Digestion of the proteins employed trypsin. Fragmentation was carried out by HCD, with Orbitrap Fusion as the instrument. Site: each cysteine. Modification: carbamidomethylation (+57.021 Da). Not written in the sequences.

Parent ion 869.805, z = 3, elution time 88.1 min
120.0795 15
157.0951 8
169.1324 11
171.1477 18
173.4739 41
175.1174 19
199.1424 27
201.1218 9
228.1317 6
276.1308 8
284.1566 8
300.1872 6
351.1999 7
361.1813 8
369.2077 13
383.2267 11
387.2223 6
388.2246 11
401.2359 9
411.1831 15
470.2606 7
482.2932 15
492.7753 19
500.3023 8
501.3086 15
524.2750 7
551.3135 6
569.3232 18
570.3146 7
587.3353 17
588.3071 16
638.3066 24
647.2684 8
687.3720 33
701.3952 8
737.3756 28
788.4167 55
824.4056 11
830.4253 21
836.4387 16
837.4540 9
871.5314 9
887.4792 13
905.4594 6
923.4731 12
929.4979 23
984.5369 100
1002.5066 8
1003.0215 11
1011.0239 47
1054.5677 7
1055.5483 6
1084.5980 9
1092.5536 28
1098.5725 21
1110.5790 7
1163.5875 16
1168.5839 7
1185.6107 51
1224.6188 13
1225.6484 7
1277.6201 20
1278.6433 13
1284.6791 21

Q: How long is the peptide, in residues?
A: Residues: 25.

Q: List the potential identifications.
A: VVTSLSPPTDLNVVSNPVTGELNVR [99%]

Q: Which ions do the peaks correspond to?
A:
* 175.12 = y1+
* 388.22 = y3+
* 501.31 = y4+
* 687.37 = y6+
* 788.42 = y7+
* 887.48 = y8+
* 984.54 = y9+
* 492.78 = y9++
* 1098.57 = y10+
* 1185.61 = y11+
* 1284.68 = y12+
* 1011.02 = y19++
* 199.14 = b2+
* 300.19 = b3+
* 387.22 = b4+
* 500.30 = b5+
* 587.34 = b6+
* 1110.58 = b11+
* 1224.62 = b12+
* 1168.58 = y11-NH3+
* 905.46 = y17-NH3++
* 1002.51 = y19-NH3++
* 369.21 = b4-H2O+
* 482.29 = b5-H2O+
* 569.32 = b6-H2O+
* 171.15 = a2+
* 201.12 = int. VT
* 228.13 = int. LN
* 401.24 = int. VTSL
* 411.18 = int. PPTD
* 638.31 = int. PPTDLN
Likely co-fragmented peptide: DAFQNAYVELGGLGER, 2+, precursor 869.93. Ions: y3+ 361.18, y6+ 588.31, b6+ 647.27, y8+ 830.43, y9+ 929.50, y10+ 1092.55, y11+ 1163.59